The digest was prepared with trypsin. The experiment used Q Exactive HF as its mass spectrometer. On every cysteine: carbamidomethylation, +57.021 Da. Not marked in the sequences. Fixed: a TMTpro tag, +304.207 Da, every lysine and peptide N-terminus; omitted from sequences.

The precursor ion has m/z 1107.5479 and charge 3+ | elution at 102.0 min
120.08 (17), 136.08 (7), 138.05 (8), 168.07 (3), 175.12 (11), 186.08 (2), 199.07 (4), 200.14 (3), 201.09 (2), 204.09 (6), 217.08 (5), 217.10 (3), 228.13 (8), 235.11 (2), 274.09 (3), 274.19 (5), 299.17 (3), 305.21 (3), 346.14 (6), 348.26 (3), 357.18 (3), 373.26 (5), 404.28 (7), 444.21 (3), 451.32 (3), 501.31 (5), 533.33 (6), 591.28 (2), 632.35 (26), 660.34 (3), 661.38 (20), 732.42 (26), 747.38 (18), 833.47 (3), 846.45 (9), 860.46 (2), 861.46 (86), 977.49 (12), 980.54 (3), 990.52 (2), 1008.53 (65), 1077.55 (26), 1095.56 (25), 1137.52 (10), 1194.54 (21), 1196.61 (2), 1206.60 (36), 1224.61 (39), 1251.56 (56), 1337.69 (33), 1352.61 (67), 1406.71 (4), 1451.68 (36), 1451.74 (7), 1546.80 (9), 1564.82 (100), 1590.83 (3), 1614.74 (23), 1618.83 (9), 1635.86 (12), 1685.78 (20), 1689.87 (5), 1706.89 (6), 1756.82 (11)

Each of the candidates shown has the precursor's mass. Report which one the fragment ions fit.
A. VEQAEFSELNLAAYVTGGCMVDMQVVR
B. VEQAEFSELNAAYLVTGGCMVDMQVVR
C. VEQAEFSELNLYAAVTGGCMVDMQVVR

Best fit: A
Looking at matched b and y ions, we get 29 for A, 23 for B and 25 for C.

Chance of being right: 99%
Fragment annotation: y1 = 175.12, y2 = 274.19, y3 = 373.26, y4 = 501.31, y5 = 632.35, y6 = 747.38, y7 = 846.45, y8 = 977.49, y9 = 1137.52, y10 = 1194.54, y11 = 1251.56, y12 = 1352.61, y13 = 1451.68, y14 = 1614.74, y15 = 1685.78, y16 = 1756.82, b1 = 404.28, b2 = 533.33, b3 = 661.38, b4 = 732.42, b5 = 861.46, b6 = 1008.53, b7 = 1095.56, b8 = 1224.61, b9 = 1337.69, b10 = 1451.74, b11 = 1564.82, b12 = 1635.86, b13 = 1706.89, b6-H2O = 990.52, b7-H2O = 1077.55, b8-H2O = 1206.60, b11-H2O = 1546.80, b12-NH3 = 1618.83, b13-NH3 = 1689.87, a5 = 833.47, a6 = 980.54, a8 = 1196.61, internal SE-H2O = 199.07, internal LN-CO = 200.14, internal AE = 201.09, internal SE = 217.08, internal FS-H2O = 217.10, internal LN = 228.13, internal FS = 235.11, internal NLA = 299.17, internal MVD = 346.14, internal ELN = 357.18, internal SELN = 444.21, Imm-F = 120.08, Imm-Y = 136.08, tag ion = 305.21